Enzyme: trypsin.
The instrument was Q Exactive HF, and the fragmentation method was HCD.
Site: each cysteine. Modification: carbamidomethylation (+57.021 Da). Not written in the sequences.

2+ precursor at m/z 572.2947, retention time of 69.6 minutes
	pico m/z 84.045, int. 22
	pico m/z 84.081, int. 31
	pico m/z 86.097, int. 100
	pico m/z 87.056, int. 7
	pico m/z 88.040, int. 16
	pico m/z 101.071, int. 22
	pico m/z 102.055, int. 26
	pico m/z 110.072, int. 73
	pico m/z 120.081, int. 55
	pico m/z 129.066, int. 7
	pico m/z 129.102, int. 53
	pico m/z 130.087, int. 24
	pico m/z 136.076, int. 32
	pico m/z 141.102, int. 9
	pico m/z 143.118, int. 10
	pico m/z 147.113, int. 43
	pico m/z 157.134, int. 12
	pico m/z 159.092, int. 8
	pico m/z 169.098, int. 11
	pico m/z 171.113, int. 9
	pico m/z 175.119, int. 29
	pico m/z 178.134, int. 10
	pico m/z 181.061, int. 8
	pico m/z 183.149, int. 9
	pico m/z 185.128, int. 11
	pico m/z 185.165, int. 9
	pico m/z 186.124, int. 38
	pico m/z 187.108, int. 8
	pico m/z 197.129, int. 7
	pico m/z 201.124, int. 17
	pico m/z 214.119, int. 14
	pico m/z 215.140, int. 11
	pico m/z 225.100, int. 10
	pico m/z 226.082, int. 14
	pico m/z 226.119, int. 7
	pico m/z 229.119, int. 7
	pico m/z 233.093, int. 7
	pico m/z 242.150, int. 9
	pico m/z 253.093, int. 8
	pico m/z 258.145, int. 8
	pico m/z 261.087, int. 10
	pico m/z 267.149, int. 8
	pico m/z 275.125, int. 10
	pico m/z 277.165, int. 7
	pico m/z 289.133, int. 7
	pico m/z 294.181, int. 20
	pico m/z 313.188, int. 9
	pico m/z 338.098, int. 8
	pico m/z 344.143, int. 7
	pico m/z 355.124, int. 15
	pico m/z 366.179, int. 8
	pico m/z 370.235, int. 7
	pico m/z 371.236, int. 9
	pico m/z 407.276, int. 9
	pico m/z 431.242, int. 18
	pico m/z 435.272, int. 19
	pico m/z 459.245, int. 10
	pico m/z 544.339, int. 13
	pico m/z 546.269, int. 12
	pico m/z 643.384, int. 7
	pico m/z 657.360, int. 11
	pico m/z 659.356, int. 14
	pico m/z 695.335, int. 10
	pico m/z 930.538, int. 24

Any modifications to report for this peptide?
Negative.

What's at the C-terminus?
Lysine, i.e. K.

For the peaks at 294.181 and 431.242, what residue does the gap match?
Spacing 137.061 -> histidine (H), residue mass 137.059.

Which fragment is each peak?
[(84.045, "imm. E-H2O"), (84.081, "imm. K-NH3"), (86.097, "imm. L/I"), (87.056, "imm. N"), (88.040, "imm. D"), (101.071, "a1+"), (102.055, "imm. E"), (110.072, "imm. H"), (120.081, "imm. F"), (129.102, "y1-H2O+"), (130.087, "y1-NH3+"), (147.113, "y1+"), (225.100, "b2-H2O+"), (226.082, "b2-NH3+"), (294.181, "y2+"), (355.124, "b3-NH3+"), (366.179, "internal LDH"), (431.242, "y3+"), (546.269, "y4+"), (659.356, "y5+"), (695.335, "b6-H2O+")]

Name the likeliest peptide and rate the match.
QNEILDHFK, 99%

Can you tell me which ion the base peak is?
At m/z 86.097 the ion is imm. L/I, which denotes the immonium ion of leucine or isoleucine.

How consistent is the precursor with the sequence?
Computed m/z 572.2933, giving +2.5 ppm error.